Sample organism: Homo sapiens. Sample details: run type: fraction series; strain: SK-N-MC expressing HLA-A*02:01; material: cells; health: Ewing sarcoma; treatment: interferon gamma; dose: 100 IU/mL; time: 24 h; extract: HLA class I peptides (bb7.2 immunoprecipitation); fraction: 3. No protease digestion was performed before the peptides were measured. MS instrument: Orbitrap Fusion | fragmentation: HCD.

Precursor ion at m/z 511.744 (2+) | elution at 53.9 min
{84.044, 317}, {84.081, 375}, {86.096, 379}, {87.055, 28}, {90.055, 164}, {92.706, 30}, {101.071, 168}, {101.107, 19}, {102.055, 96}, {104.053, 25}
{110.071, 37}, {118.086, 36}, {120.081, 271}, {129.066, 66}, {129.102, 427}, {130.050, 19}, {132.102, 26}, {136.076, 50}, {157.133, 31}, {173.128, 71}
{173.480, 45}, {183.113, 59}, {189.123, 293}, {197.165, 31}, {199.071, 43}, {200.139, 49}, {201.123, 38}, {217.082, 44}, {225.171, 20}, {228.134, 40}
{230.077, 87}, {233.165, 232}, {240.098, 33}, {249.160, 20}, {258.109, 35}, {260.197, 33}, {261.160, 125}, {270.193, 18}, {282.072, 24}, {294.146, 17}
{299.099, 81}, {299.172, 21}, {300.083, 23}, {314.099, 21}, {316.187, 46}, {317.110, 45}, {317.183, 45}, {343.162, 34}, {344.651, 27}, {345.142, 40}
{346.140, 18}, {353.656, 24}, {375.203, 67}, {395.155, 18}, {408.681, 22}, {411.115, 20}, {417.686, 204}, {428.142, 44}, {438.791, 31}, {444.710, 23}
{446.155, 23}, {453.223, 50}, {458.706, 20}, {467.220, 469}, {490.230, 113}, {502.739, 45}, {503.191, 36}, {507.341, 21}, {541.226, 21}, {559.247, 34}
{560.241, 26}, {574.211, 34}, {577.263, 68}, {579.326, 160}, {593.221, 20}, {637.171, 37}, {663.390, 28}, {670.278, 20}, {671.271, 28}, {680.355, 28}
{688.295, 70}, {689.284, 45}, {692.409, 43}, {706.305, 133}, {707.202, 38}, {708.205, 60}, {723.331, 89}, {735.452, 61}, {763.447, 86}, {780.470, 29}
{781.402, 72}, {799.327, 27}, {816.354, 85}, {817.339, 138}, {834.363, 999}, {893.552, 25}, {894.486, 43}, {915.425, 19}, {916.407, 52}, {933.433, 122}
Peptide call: FLNDSEQVA, 0.99
PTMs: none
Chemical formula: C44H67N11O17
Matched intensity: 57%
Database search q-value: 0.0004
Protein match: Transmembrane and ubiquitin-like domain-containing protein 1 (TMUB1, Q9BVT8)
Location: 109-117
Species: Homo sapiens
Observed mass: 1021.473 Da
Explained peaks:
84.044	imm E-H2O
86.096	imm L/I
87.055	imm N
90.055	y1
101.071	imm Q
102.055	imm E
120.081	imm F
189.123	y2
199.071	int(SE-H2O)
200.139	int(LN-CO)
217.082	int(SE)
228.134	int(LN)
230.077	int(ND)
233.165	a2
240.098	int(EQ-H2O)
258.109	int(EQ)
261.160	b2
299.099	int(NDS-H2O)
299.172	y3-H2O
317.110	int(NDS)
317.183	y3
343.162	int(LND)
345.142	int(SEQ)
375.203	b3
446.155	int(NDSE)
490.230	b4
502.739	precursor-H2O²⁺
559.247	b5-H2O
560.241	b5-NH3
577.263	b5
688.295	b6-H2O
689.284	b6-NH3
706.305	b6
816.354	b7-H2O
817.339	b7-NH3
834.363	b7
915.425	b8-H2O
916.407	b8-NH3
933.433	b8